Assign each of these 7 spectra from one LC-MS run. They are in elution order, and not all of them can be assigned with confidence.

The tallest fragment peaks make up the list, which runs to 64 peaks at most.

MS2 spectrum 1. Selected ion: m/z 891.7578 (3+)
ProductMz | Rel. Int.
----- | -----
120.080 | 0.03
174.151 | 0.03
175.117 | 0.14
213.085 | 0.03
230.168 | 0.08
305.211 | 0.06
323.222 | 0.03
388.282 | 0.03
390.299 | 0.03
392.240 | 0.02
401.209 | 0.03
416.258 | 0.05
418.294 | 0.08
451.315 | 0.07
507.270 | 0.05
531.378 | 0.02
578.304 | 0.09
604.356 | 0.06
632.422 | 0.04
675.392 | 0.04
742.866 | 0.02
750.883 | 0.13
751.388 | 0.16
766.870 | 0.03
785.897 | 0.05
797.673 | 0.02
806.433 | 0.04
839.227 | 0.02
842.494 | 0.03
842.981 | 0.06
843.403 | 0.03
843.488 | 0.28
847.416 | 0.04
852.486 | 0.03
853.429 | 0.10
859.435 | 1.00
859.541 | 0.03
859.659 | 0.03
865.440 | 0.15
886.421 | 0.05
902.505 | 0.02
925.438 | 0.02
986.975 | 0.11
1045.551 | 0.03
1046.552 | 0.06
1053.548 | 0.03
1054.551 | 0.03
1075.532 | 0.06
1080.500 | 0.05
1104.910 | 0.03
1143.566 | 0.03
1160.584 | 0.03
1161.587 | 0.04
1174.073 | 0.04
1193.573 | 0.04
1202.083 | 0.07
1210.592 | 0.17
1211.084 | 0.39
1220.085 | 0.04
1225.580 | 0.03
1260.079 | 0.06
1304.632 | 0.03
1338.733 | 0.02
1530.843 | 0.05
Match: [+304.2071]-LADAMAES[+79.9663]PSRDVVGSGTELQR (very likely)
Labelled peaks: 175.12 (y(1)); 416.26 (y(3)); 847.42 (y(8)); 1045.55 (y(10)); 1160.58 (y(11)); 750.88 (y(14)++); 418.29 (b(1)); 604.36 (b(3)); 675.39 (b(4)); 806.43 (b(5)); 1075.53 (b(8)-H3PO4); 390.30 (a(1)); 305.21 (tag ion); 751.39 (y(14)++ 13C)

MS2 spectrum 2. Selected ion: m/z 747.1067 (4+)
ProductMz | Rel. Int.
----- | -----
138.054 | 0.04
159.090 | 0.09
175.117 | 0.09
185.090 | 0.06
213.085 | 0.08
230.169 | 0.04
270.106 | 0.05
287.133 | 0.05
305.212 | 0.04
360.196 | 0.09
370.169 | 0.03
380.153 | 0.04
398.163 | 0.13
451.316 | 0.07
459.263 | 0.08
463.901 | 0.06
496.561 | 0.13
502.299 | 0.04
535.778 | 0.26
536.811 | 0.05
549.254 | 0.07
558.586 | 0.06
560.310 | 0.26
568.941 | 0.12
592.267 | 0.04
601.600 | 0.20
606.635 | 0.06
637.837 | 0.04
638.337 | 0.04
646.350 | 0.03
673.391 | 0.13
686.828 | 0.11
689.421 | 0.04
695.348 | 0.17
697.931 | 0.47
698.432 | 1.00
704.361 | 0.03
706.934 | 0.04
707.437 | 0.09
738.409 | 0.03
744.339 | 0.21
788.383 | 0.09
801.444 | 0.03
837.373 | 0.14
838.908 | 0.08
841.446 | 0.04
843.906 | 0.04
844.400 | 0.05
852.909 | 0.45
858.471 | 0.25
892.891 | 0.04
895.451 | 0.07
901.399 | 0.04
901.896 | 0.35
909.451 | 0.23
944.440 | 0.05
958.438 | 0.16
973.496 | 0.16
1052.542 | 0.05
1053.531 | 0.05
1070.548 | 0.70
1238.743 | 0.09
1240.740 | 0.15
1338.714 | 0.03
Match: [+304.2071]-TLGRRDS[+79.9663]SDDWEIPDGQITVGQR (likely); [+304.2071]-T[+79.9663]LGRRDSSDDWEIPDGQITVGQR (long shot); [+304.2071]-TLGRRDSS[+79.9663]DDWEIPDGQITVGQR (long shot)
Labelled peaks (top candidate): 175.12 (y(1)); 360.20 (y(3)); 459.26 (y(4)); 560.31 (y(5)); 673.39 (y(6)); 801.44 (y(7)); 858.47 (y(8)); 973.50 (y(9)); 1070.55 (y(10)); 535.78 (y(10)++); 502.30 (b(6)++); 686.83 (b(9)++); 744.34 (b(10)++); 496.56 (b(10)+++); 837.37 (b(11)++); 558.59 (b(11)+++); 901.90 (b(12)++); 601.60 (b(12)+++); 958.44 (b(13)++); 841.45 (y(8)-NH3); 1052.54 (y(10)-H2O); 1053.53 (y(10)-NH3); 536.81 (b(7)-H3PO4++); 637.84 (b(9)-H3PO4++); 695.35 (b(10)-H3PO4++); 788.38 (b(11)-H3PO4++); 852.91 (b(12)-H3PO4++); 892.89 (b(12)-H2O++); 909.45 (b(13)-H3PO4++); 185.09 (internal PD-CO); 213.09 (internal PD); 270.11 (internal PDG); 398.16 (internal PDGQ); 159.09 (immonium W); 305.21 (tag ion); 638.34 (b(9)-H3PO4++ 13C)

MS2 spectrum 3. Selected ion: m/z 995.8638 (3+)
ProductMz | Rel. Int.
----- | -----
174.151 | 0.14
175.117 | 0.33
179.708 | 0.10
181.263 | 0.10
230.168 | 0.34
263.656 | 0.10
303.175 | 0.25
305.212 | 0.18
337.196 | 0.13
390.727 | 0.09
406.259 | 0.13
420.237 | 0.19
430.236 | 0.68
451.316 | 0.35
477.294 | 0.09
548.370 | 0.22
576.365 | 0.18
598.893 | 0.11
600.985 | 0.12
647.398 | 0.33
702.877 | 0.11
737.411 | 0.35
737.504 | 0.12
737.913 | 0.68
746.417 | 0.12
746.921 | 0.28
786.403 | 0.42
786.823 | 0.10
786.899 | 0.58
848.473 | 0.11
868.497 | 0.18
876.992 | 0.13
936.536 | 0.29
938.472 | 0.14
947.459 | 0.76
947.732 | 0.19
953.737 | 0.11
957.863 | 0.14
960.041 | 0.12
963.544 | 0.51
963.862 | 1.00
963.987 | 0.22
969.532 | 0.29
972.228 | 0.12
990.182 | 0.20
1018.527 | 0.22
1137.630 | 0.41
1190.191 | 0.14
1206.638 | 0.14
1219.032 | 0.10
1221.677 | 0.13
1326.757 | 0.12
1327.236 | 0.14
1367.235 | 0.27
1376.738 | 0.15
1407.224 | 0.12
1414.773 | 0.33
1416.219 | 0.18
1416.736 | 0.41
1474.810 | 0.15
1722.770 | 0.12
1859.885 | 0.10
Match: [+304.2071]-TAVAPSAVNLADPRT[+79.9663]PTAPAVNLAGAR (very likely)
Labelled peaks: 175.12 (y(1)); 303.18 (y(3)); 868.50 (y(9)); 1137.63 (y(12)); 786.40 (y(15)++); 406.26 (b(1)); 477.29 (b(2)); 576.37 (b(3)); 647.40 (b(4)); 1414.77 (b(12)); 737.41 (y(15)-H3PO4++); 548.37 (a(3)); 990.18 (parent-NH3+++); 305.21 (tag ion); 786.90 (y(15)++ 13C)

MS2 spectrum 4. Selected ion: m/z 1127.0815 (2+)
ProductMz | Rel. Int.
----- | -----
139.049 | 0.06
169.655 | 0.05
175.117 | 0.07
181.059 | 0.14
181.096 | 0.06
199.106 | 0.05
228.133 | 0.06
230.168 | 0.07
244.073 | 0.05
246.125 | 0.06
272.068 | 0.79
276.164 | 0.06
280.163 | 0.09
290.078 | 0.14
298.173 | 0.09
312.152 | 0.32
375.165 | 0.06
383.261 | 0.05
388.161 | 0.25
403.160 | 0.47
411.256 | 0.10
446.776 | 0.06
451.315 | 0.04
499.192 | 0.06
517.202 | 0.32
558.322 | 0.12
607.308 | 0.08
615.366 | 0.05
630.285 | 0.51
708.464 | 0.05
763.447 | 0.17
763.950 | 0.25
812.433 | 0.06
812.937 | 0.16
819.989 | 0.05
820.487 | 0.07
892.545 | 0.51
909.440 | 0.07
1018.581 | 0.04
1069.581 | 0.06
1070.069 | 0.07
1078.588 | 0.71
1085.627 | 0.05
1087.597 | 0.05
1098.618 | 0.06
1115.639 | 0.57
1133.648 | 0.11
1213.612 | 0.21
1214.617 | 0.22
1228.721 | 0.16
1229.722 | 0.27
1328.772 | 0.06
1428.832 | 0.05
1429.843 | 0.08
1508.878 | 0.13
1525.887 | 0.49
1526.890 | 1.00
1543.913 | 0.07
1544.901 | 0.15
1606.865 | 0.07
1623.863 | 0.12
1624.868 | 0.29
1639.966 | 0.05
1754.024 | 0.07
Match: [+42.0106]-SC[+57.0215]INLPTVLPGS[+79.9663]PSK[+304.2071]TR (near certain)
Labelled peaks: 175.12 (y(1)); 276.16 (y(2)); 708.46 (y(3)); 892.55 (y(5)); 1213.61 (y(8)); 607.31 (y(8)++); 1623.86 (y(12)); 812.43 (y(12)++); 290.08 (b(2)); 403.16 (b(3)); 517.20 (b(4)); 630.29 (b(5)); 1018.58 (y(7)-H3PO4); 1115.64 (y(8)-H3PO4); 558.32 (y(8)-H3PO4++); 1228.72 (y(9)-H3PO4); 1428.83 (y(11)-H3PO4); 1525.89 (y(12)-H3PO4); 763.45 (y(12)-H3PO4++); 819.99 (y(13)-H3PO4++); 272.07 (b(2)-H2O); 499.19 (b(4)-H2O); 909.44 (b(8)-H2O); 375.17 (a(3)); 181.10 (internal PT-H2O); 199.11 (internal PT); 228.13 (internal IN); 280.16 (internal PTV-H2O); 298.17 (internal PTV); 388.16 (internal C[+57.0215]IN); 411.26 (internal LPTV); 763.95 (y(12)-H3PO4++ 13C); 820.49 (y(13)-H3PO4++ 13C); 1214.62 (y(8) 13C); 1429.84 (y(11)-H3PO4 13C)

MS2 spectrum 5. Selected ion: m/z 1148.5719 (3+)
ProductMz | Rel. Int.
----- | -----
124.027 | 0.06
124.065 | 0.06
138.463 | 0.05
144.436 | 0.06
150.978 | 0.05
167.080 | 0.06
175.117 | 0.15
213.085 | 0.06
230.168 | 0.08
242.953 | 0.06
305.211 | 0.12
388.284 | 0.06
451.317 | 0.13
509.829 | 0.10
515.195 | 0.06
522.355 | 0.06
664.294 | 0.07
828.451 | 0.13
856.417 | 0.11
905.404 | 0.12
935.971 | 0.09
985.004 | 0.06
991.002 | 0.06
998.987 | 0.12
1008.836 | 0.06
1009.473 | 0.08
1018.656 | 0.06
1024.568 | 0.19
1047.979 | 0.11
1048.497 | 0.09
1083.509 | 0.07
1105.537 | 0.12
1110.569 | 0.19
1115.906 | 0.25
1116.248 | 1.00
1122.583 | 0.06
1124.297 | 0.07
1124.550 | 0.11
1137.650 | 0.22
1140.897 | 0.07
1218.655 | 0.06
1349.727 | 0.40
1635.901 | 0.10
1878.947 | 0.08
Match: [+304.2071]-RRSQFFEQGS[+79.9663]SDSVVPDLPVPTISAPSR (toss-up); [+304.2071]-RRSQFFEQGSS[+79.9663]DSVVPDLPVPTISAPSR (long shot); [+304.2071]-RRS[+79.9663]QFFEQGSSDSVVPDLPVPTISAPSR (long shot)
Labelled peaks (top candidate): 175.12 (y(1)); 828.45 (y(8)); 1024.57 (y(10)); 1137.65 (y(11)); 1349.73 (y(13)); 905.40 (b(12)++); 1047.98 (b(15)++); 856.42 (b(12)-H3PO4++); 1115.91 (parent-H3PO4+++); 305.21 (tag ion)

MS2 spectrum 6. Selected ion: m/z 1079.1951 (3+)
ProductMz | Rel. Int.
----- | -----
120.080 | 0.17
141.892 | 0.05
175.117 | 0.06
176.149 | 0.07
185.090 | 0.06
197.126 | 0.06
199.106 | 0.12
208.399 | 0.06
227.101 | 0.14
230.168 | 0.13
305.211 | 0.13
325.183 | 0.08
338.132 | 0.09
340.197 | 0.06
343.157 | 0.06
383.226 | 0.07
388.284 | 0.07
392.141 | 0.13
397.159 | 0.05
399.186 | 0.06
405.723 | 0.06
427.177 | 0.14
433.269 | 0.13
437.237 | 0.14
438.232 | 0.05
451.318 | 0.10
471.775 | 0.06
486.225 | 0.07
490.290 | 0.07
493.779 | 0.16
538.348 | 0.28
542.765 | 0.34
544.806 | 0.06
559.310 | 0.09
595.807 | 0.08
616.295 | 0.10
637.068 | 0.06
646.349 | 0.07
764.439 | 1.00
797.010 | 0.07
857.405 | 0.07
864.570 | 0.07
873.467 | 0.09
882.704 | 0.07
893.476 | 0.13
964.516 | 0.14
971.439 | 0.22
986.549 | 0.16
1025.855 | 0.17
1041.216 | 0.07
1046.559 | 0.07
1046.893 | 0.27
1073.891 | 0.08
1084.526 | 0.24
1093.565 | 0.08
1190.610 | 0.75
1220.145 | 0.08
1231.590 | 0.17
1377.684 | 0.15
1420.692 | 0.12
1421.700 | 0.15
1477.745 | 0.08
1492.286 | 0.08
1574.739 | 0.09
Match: [+304.2071]-QGS[+79.9663]SLNLFEDVQITEPEAEPESK[+304.2071] (likely); [+304.2071]-QGSS[+79.9663]LNLFEDVQITEPEAEPESK[+304.2071] (long shot)
Labelled peaks (top candidate): 451.32 (y(1)); 538.35 (y(2)); 764.44 (y(4)); 893.48 (y(5)); 964.52 (y(6)); 1093.57 (y(7)); 1190.61 (y(8)); 595.81 (y(8)++); 1420.69 (y(10)); 433.27 (b(1)); 490.29 (b(2)); 857.41 (b(5)); 971.44 (b(6)); 1084.53 (b(7)); 1231.59 (b(8)); 1574.74 (b(11)); 438.23 (y(5)-H2O++); 559.31 (b(3)-H3PO4); 646.35 (b(4)-H3PO4); 873.47 (b(6)-H3PO4); 986.55 (b(7)-H3PO4); 1377.68 (b(10)-H3PO4); 199.11 (internal EP-CO); 227.10 (internal EP); 343.16 (internal DVQ); 392.14 (internal FED); 427.18 (internal EPEA); 120.08 (immonium F); 305.21 (tag ion); 1421.70 (y(10) 13C)

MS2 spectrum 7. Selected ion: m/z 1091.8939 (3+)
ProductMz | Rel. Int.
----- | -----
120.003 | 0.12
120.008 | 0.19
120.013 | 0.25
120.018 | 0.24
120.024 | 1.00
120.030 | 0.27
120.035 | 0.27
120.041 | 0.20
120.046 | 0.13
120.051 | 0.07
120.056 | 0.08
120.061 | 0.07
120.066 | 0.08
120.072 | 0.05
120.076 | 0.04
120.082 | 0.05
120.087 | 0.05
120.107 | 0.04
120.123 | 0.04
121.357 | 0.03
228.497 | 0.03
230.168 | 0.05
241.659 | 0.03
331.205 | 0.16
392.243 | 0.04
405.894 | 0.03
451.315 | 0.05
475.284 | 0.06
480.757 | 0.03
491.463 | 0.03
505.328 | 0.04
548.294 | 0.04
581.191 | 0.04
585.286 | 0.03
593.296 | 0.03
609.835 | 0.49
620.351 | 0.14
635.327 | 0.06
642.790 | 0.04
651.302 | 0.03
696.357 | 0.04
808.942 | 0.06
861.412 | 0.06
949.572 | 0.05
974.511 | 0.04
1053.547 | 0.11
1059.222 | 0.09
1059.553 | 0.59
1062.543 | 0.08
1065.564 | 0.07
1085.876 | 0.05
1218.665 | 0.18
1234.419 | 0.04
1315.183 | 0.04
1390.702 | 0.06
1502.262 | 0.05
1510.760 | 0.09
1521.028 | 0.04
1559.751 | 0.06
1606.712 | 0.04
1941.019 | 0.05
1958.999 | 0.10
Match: [+304.2071]-SSSS[+79.9663]PELQTLQDILGDPGDK[+304.2071]ADVGR (toss-up); [+304.2071]-SSS[+79.9663]SPELQTLQDILGDPGDK[+304.2071]ADVGR (long shot); [+304.2071]-SS[+79.9663]SSPELQTLQDILGDPGDK[+304.2071]ADVGR (long shot)
Labelled peaks (top candidate): 331.21 (y(3)); 949.57 (y(6)); 475.28 (y(6)++); 1218.67 (y(9)); 609.84 (y(9)++); 1390.70 (y(11)); 808.94 (y(13)++); 392.24 (b(1)); 548.29 (b(3)-H2O); 635.33 (b(4)-H3PO4); 861.41 (b(6)-H3PO4); 1059.22 (parent-H3PO4+++); 1085.88 (parent-H2O+++)

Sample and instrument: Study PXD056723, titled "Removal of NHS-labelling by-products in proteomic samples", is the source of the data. The study covers Homo sapiens and Bos taurus. The study develops a post-labelling treatment to reverse over-labelling of serine, threonine and tyrosine residues by NHS-ester isobaric (TMT) reagents, aiming to improve identification and quantitation. A BSA/casein digest was treated with methanol, ammonium hydroxide, hydroxylamine or methylamine, and TMTpro-labelled Expi293 human cell peptides were quenched with Tris, hydroxylamine or methylamine, then pooled and phospho-enriched to test compatibility with phosphopeptides. Tryptic digests labelled with TMTpro, quenched/treated with Tris, hydroxylamine or methylamine (or methanol, ammonium hydroxide for protein mix, 3 h); channels pooled and phosphopeptides enriched with magnetic Zr IMAC beads; LC-MS/MS on Orbitrap Ascend. Recorded for this sample: strain: Expi293; material: cell line tryptic peptides; treatment: pooled quench conditions; extract: phosphopeptide enriched (Zr IMAC); pooled channels: Tris, hydroxylamine, methylamine quench. The peptides come from proteins digested with trypsin. Run on Orbitrap Ascend, fragmented with HCD.